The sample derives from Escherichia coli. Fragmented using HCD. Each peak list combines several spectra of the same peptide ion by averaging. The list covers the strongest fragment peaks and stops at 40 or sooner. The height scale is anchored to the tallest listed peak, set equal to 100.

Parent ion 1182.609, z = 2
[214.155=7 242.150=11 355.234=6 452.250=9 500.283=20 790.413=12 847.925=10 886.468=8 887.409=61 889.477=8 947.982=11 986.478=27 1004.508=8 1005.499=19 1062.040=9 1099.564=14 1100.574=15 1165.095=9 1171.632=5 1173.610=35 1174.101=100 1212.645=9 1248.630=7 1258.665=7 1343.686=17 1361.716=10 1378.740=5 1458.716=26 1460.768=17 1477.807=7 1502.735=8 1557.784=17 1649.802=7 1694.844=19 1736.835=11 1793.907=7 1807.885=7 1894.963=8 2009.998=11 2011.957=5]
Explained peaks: 887.409 y7, 986.478 y8 +V, 1099.564 y9 +I, 1212.645 y10 +L, 1343.686 y11 +M, 1458.716 y12 +D, 1557.784 y13 +V, 1694.844 y14 +H, 847.925 y14 2+, 1793.907 y15 +V, 1894.963 y16 +T, 947.982 y16 2+, 2009.998 y17 +N(+0.98), 1005.499 y17 2+, 1062.040 y18 2+ +I, 242.150 b2 +QL, 355.234 b3 +I, 1378.740 b12, 1477.807 b13 +V, 452.250 b4-H2O, 790.413 b7-NH3, 889.477 b8-NH3, 1004.508 b9-NH3, 1248.630 b11-NH3, 1361.716 b12-NH3, 1100.574 b19-NH3 2+, 214.155 a2, 1173.610 p-H2O 2+, 1174.101 p-NH3 2+
Top hit: QLIN(+0.98)TVHVDMLIVPLRDEEE (high)
Modifications: deamidation on N4
Source protein: Universal stress protein A (uspA, P0AED0)
Residues: 125-144
Organism: Escherichia coli
Residues the ladder does not order: Q1-L2, P14-E20